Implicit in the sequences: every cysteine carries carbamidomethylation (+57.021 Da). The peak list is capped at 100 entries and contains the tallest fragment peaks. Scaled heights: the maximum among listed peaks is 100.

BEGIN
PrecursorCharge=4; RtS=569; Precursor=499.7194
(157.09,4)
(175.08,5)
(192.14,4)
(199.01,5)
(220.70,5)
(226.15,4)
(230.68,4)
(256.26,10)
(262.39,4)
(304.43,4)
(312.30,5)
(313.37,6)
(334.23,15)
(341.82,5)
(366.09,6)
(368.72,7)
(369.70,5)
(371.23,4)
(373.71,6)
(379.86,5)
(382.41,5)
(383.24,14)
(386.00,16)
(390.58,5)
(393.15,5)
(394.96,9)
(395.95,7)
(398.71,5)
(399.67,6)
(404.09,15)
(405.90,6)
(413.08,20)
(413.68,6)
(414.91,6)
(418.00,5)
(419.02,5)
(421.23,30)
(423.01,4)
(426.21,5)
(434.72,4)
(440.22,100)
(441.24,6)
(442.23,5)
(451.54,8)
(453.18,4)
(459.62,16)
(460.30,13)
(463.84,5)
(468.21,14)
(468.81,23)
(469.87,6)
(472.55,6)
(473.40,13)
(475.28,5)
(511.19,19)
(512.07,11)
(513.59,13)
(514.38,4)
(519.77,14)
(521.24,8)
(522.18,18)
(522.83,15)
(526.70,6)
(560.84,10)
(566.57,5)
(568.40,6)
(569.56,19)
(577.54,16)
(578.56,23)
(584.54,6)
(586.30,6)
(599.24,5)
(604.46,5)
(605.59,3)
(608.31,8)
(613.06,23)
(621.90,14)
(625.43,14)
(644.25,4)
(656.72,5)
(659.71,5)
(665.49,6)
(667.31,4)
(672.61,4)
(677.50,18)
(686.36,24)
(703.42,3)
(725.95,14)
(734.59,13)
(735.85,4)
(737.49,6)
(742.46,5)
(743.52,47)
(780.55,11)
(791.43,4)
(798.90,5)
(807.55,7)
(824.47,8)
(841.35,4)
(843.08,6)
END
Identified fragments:
| m/z | ion |
|---|---|
| 175.08 | y1 |
| 312.30 | y2 |
| 383.24 | y3 |
| 440.22 | y4 |
| 511.19 | y5 |
| 256.26 | y5++ |
| 625.43 | y6 |
| 841.35 | y8 |
| 421.23 | y8++ |
| 522.18 | y10++ |
| 780.55 | y15++ |
| 667.31 | b6 |
| 334.23 | b6++ |
| 413.08 | b8++ |
| 578.56 | b11++ |
| 621.90 | b12++ |
| 686.36 | b13++ |
| 743.52 | b14++ |
| 519.77 | b15+++ |
| 468.21 | b9-H2O++ |
| 677.50 | b13-H2O++ |
| 441.24 | y4 M+1 |
Interpretation: GNKHDDGTQSDSENAGAHR [99%]
Elemental formula: C76H118N30O34
Calculated monoisotopic mass: 1994.8427 Da
Matched intensity: 43%
Bonds covered: 12 of 18
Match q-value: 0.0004
Taxon: Mus musculus
Stretches of unproven order: G1-H4, G7-T8, S10-D11

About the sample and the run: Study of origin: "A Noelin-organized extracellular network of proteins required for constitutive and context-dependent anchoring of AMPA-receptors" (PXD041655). Species listed for the study: Mus musculus and Rattus norvegicus. Sample conditions: method: Orbitrap Elite, nanoLC-MS/MS, CID top-10, positive; genotype: Noelin-1 knockout; treatment: affinity purification with anti-Noelin-1 antibody (commercial). Cleavage enzyme: trypsin. Note that fragmentation was by CID. Fragment tolerance: 0.5 m/z.